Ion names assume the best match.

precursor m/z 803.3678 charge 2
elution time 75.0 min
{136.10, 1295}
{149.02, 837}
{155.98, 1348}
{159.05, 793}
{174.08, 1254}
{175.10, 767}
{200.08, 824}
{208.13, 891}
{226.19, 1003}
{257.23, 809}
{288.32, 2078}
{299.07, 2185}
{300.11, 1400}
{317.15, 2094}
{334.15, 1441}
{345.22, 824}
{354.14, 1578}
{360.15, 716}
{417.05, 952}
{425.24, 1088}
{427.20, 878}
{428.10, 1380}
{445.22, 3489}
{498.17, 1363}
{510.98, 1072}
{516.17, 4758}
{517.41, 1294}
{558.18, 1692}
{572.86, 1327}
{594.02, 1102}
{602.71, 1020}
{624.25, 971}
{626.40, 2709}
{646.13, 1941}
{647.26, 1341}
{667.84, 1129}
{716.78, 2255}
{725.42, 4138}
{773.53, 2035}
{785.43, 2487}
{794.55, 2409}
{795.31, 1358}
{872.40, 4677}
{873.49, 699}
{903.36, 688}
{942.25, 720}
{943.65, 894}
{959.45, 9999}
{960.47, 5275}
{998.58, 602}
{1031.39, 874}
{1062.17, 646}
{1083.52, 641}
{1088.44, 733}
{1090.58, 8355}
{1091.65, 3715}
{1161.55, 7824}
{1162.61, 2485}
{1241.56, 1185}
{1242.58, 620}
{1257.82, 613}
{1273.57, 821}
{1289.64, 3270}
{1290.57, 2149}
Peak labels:
175.10  y1
288.32  y2
299.07  b2-18
317.15  b2
417.05  a3
425.24  y3
427.20  b3-18
428.10  b3-17
445.22  b3
498.17  b4-18
516.17  b4
626.40  y5
647.26  b5
725.42  y6
794.55  prec-18^2
872.40  y7
873.49  y7 M+1
959.45  y8
960.47  y8 M+1
1090.58  y9
1091.65  y9 M+1
1161.55  y10
1162.61  y10 M+1
1289.64  y11
1290.57  y11 M+1
Ranked matches:
- (ac)-NC(cam)QAMSFVNSHLR, likely
Neutral mass: 1604.721 Da

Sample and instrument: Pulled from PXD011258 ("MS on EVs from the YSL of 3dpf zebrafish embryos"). The sample originates from Danio rerio. Recorded for this sample: material: extracellular vesicles. Protease used: trypsin. Instrument and fragmentation method: LTQ Orbitrap, HCD. Fragments were measured at unit resolution, so match them within 0.5 m/z.